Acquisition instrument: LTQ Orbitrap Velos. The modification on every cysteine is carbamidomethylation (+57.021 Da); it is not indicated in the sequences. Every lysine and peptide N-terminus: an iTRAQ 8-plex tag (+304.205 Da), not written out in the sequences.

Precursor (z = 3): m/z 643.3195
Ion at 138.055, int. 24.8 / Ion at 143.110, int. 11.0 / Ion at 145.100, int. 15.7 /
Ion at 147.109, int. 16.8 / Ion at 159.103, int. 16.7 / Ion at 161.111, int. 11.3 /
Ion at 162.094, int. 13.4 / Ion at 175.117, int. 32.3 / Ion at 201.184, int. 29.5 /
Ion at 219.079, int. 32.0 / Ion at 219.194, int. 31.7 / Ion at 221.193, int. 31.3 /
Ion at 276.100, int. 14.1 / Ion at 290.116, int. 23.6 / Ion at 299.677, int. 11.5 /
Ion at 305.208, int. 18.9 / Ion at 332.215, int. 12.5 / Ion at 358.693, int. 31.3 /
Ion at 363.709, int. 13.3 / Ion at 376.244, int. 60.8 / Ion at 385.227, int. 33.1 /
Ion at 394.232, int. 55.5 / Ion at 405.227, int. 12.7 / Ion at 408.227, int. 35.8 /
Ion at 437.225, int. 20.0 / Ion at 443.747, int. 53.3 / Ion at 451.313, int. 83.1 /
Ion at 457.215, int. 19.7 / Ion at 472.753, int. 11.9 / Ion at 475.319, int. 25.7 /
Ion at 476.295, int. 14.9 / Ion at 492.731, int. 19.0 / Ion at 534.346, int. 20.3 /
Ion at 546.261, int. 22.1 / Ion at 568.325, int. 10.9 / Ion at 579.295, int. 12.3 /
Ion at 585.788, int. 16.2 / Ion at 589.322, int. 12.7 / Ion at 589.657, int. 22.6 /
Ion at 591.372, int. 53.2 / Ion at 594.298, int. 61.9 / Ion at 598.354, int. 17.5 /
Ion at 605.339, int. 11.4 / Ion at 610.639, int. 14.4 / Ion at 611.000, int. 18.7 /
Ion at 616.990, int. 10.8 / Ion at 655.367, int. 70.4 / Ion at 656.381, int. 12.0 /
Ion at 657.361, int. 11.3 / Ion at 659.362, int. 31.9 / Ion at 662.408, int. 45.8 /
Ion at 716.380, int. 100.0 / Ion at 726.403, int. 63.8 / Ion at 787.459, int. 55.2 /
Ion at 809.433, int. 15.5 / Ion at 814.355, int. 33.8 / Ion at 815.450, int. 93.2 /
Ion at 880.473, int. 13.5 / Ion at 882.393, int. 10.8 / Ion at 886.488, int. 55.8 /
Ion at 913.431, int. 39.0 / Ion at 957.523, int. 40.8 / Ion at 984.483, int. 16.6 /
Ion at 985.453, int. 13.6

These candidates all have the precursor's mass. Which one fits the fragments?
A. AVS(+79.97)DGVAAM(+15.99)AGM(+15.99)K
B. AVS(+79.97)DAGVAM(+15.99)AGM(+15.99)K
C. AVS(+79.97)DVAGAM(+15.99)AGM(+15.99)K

A (AVS(+79.97)DGVAAM(+15.99)AGM(+15.99)K).

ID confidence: secure
Interpreted peaks: 451.313 = y1; 598.354 = y2; 299.677 = y2^2; 655.367 = y3; 726.403 = y4; 363.709 = y4^2; 437.225 = y5^2; 472.753 = y6^2; 376.244 = b1; 475.319 = b2; 814.355 = b5; 913.431 = b6; 984.483 = b7; 534.346 = y2-64; 591.372 = y3-64; 662.408 = y4-64; 405.227 = y5-64^2; 880.473 = y6-64; 659.362 = b4-98; 716.380 = b5-98; 815.450 = b6-98; 886.488 = b7-98; 957.523 = b8-98; 610.639 = parent-98^3; 219.079 = int AM(+15.99); 276.100 = int M(+15.99)AG; 290.116 = int AAM(+15.99); 305.208 = cleaved tag; 656.381 = y3 iso1